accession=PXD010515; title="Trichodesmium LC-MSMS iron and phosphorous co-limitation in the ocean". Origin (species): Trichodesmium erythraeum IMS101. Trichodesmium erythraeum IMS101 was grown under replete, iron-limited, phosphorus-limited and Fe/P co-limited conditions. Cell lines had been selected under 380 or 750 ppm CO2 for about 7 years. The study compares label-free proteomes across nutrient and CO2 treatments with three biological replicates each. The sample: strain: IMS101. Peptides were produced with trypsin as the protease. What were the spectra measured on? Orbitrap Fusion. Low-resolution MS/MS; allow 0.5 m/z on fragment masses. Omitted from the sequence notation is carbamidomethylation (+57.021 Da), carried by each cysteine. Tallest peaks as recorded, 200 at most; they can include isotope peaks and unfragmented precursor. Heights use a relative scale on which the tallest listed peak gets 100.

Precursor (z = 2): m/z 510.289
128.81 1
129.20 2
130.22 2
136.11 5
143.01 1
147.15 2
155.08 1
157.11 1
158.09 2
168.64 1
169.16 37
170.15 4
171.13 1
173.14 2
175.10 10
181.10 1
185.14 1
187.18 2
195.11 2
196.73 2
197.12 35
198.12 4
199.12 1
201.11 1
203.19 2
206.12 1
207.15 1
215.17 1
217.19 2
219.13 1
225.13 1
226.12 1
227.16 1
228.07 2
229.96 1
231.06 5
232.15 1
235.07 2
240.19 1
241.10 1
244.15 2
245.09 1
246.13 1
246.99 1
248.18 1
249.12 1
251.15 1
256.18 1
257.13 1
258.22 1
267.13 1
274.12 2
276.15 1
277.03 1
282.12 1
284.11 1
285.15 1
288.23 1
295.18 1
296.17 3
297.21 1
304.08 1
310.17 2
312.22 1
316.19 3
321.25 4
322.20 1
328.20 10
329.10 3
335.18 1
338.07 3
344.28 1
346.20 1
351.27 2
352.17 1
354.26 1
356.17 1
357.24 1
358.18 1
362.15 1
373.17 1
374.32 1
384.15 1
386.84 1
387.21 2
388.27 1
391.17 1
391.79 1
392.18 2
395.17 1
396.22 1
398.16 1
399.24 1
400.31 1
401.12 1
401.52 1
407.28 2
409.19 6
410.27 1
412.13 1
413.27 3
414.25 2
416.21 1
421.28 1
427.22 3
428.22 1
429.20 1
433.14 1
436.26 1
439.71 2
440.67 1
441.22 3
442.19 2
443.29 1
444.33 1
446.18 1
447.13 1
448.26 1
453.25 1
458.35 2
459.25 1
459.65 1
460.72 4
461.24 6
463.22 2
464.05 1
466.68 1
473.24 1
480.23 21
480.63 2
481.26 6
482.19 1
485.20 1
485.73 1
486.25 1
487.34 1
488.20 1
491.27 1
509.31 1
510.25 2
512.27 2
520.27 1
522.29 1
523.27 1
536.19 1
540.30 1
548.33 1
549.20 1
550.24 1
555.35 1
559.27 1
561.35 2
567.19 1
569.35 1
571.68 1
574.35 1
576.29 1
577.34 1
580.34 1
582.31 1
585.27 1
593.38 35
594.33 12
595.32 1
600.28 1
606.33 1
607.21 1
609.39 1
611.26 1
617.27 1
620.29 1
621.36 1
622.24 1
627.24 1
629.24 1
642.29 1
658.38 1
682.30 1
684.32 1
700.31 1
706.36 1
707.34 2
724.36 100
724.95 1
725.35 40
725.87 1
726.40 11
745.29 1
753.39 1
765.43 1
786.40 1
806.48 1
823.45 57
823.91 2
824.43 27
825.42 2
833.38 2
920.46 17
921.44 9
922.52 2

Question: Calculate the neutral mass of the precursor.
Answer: Using (m/z − 1.00728) × 2, the mass is 1018.563 Da.

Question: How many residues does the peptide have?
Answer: A total of 9 residues.

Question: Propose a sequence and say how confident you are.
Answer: {"VPVMLAAYR": 0.99}

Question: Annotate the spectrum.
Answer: imm. Y at 136.11, a2 at 169.16, y1 at 175.10, b2 at 197.12, b3 at 296.17, y2 at 338.07, y3-NH3 at 392.18, b4 at 427.22, b4 iso1 at 428.22, y8 2+ at 460.72, y4-NH3 at 463.22, y4-NH3 iso1 at 464.05, y4 at 480.23, y5 at 593.38, y5 iso1 at 594.33, y6 at 724.36, y7 at 823.45, y8 at 920.46, y8 iso1 at 921.44

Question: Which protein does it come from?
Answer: 4-hydroxy-3-methylbut-2-en-1-yl diphosphate synthase (ferredoxin) (ispG, Q10W70), residues 225 to 233.

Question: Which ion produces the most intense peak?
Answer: Assignment for m/z 724.36: y6, i.e. the last 6 residues (MLAAYR), charge 1+.

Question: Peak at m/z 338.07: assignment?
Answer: The peak at m/z 338.07 is the ion y2, which here means the last 2 residues (YR), charge 1+.

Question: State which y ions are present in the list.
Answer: y1, y2, y4, y5, y6, y7 and y8.